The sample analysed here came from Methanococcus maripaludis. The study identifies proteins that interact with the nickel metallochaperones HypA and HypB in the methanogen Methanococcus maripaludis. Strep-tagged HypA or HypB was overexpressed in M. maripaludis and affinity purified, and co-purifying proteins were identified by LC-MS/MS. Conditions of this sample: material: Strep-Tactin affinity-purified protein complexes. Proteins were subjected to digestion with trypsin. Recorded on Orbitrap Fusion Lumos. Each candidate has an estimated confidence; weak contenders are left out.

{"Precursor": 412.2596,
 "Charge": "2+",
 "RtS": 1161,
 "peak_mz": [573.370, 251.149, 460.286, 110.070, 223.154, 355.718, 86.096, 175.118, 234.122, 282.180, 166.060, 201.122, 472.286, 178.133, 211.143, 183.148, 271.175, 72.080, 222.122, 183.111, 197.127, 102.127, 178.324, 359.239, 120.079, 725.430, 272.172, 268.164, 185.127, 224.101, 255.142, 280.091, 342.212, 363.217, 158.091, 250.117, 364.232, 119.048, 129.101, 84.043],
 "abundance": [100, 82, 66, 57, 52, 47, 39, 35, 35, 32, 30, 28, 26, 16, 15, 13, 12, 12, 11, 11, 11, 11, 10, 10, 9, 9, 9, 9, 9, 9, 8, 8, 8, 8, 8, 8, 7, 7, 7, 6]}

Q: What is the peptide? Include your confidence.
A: LHITALR (near certain, 99%)

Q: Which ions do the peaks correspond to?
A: immonium L/I = 86.10, immonium H = 110.07, y1-NH3 = 158.09, y1 = 175.12, int. AL = 185.13, a2 = 223.15, b2 = 251.15, y2-NH3 = 271.18, y3-NH3 = 342.21, y6++ = 355.72, y3 = 359.24, b3 = 364.23, y4 = 460.29, y5 = 573.37

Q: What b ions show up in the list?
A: b2 and b3.

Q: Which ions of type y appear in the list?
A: y1, y3, y4, y5 and y6.

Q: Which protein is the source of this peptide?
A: F420-non-reducing hydrogenase large subunit (HNP85_001409, A0A7J9NQH2), residues 33 to 39; the same sequence is also encoded elsewhere (other genes: 6).

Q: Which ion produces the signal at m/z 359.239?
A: Assignment for m/z 359.239: y3, i.e. the last 3 residues (ALR), charge 1+.